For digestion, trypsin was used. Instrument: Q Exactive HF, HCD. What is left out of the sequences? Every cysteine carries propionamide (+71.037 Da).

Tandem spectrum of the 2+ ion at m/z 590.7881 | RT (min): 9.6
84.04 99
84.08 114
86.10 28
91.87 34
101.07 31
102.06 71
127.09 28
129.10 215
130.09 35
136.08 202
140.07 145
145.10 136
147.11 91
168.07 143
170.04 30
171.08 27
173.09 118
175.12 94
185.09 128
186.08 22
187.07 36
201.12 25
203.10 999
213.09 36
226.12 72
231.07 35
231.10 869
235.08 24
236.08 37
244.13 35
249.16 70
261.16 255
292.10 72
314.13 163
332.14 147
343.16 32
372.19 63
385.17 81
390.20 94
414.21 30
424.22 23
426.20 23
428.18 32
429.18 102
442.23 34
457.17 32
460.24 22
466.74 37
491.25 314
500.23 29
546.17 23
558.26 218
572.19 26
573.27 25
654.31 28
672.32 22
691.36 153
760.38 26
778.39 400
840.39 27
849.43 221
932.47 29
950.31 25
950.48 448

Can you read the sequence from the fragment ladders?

In neutral form, the 2+ precursor at m/z 590.7881 has a mass of 1179.562 Da.

y ladder as read from the C-terminus, with water plus a proton (19.018) as the base:
y1 147.11: +128.09 = K
y2 261.16: +114.05 = N
y3 390.20: +129.04 = E
y4 491.25: +101.05 = T
y6 691.36: +200.11 = a gap consistent with L/I + S, or T + V
y7 778.39: +87.03 = S
y8 849.43: +71.04 = A
y9 950.48: +101.05 = T
How far from the last y ion to MH+? 230.09 = a gap consistent with E + T, or M + V

Starting from a proton (1.007), the b series reads from the N-terminus:
b2 231.10: +230.09 = a gap consistent with E + T, or M + V
b3 332.14: +101.04 = T

The steps fix [230.09 Da]TAS[200.11 Da]TENK, where a mass stands for residues that they leave open.

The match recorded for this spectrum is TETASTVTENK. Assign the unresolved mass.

230.09: TE, 230.090 by calculation
200.11: TV, 200.116 by calculation
Peptide mass: 1179.562 Da (calculated).

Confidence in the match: 99%
Annotated peaks: 147.11 (y1) | 261.16 (y2) | 390.20 (y3) | 491.25 (y4) | 691.36 (y6) | 778.39 (y7) | 849.43 (y8) | 950.48 (y9) | 231.10 (b2) | 332.14 (b3) | 129.10 (y1-H2O) | 130.09 (y1-NH3) | 244.13 (y2-NH3) | 372.19 (y3-H2O) | 932.47 (y9-H2O) | 466.74 (y9-H2O 2+) | 213.09 (b2-H2O) | 314.13 (b3-H2O) | 385.17 (b4-H2O) | 672.32 (b7-H2O) | 203.10 (a2) | 145.10 (internal TA-CO) | 173.09 (internal TA) | 201.12 (internal TV) | 84.04 (immonium E-H2O) | 84.08 (immonium K-NH3) | 102.06 (immonium E)